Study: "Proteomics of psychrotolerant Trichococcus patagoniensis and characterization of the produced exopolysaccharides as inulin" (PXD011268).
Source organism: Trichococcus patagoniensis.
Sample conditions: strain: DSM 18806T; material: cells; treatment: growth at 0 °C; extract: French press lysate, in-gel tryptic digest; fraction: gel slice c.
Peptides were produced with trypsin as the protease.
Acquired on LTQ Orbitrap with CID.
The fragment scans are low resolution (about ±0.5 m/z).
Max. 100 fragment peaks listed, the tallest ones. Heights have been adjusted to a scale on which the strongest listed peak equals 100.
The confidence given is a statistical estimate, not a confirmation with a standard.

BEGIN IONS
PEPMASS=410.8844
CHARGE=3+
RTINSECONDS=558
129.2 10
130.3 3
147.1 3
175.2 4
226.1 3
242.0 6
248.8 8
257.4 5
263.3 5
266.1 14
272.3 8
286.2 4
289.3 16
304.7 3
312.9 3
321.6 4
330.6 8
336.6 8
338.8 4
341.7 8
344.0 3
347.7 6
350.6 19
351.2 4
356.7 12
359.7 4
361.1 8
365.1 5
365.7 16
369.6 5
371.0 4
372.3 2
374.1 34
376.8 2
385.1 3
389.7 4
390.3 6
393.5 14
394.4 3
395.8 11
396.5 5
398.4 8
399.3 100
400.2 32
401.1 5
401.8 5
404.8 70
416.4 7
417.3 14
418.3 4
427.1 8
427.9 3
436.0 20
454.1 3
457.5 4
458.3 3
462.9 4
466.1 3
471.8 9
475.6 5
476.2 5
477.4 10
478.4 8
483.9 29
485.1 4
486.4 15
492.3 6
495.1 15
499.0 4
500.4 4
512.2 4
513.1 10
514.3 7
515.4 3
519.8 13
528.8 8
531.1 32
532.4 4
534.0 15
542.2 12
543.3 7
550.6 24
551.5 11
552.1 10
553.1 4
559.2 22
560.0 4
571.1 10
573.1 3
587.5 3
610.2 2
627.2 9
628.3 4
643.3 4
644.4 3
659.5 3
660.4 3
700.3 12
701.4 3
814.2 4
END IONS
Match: IKEISENQNR
Match confidence: highly likely
Modified residues: none
Calculated mass: 1229.6364 Da
Protein match: GTPase Der (der, A0A2T5ILJ8)
Residues: 344-353
Species: Trichococcus patagoniensis
Observed mass: 1229.631 Da
Peak annotations: y1 175.2, y4(2+) 266.1, y2 289.3, y5(2+) 330.6, b6(2+) 350.6, y6(2+) 374.1, precursor-18(3+) 404.8, y3 417.3, y3 iso1 418.3, b8(2+) 471.8, y8(2+) 495.1, b9-18(2+) 519.8, b9(2+) 528.8, y4 531.1, y9(2+) 559.2, b6 700.3, b6 iso1 701.4